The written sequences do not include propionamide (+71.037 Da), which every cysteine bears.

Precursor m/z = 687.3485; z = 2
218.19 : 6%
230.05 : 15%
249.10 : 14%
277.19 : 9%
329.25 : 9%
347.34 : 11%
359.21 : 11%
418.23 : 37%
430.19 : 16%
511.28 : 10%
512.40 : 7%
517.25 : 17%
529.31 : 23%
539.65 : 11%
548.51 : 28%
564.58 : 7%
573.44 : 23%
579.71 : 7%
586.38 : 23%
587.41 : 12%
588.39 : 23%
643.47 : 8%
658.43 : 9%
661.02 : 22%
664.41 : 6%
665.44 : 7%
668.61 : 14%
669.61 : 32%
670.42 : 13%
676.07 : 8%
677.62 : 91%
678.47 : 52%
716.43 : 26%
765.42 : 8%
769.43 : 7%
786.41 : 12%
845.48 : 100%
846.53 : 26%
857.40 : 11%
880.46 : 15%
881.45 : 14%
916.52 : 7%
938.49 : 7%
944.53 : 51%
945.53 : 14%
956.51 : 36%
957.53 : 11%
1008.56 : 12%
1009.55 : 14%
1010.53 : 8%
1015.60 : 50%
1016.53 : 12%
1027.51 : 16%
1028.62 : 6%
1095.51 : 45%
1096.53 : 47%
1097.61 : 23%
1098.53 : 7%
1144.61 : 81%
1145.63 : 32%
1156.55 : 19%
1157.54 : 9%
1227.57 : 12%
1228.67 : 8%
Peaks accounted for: 218.19 (y2); 230.05 (b2); 329.25 (y3-H2O); 347.34 (y3); 359.21 (b3); 418.23 (y4); 430.19 (b4); 511.28 (b5-H2O); 517.25 (y5); 529.31 (b5); 588.39 (y6); 658.43 (b6); 716.43 (y7); 769.43 (b7-NH3); 786.41 (b7); 845.48 (y8); 846.53 (y8+i); 857.40 (b8); 938.49 (b9-H2O); 944.53 (y9); 945.53 (y9+i); 956.51 (b9); 957.53 (b9+i); 1009.55 (b10-H2O); 1015.60 (y10); 1016.53 (y10+i); 1027.51 (b10); 1028.62 (b10+i); 1144.61 (y11); 1145.63 (y11+i); 1156.55 (b11); 1157.54 (b11+i); 1227.57 (b12); 1228.67 (b12+i)
Assignment: TQEAVEQAVAEAK
P(correct): 0.99
Other possibilities: none
Modifications: none
Molecular formula: C57H96N16O23
Precursor mass error: -0.7 ppm
Explained intensity: 56%
Backbone bonds with an ion: 11 of 12
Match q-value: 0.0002
Order not fixed by the main ion series: T1-Q2

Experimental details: Experimental condition: run type: fraction series; organism: Methanosaeta and Candidatus Velamenicoccus archaeovorus (enrichment culture); material: cells; medium: methanogenic medium with limonene as carbon source; extract: 10 000 S pellet (10kS cells); fraction: gel slice 02. The protease here was trypsin. Acquired on LTQ Orbitrap Velos with CID. Fragment tolerance: 0.5 m/z.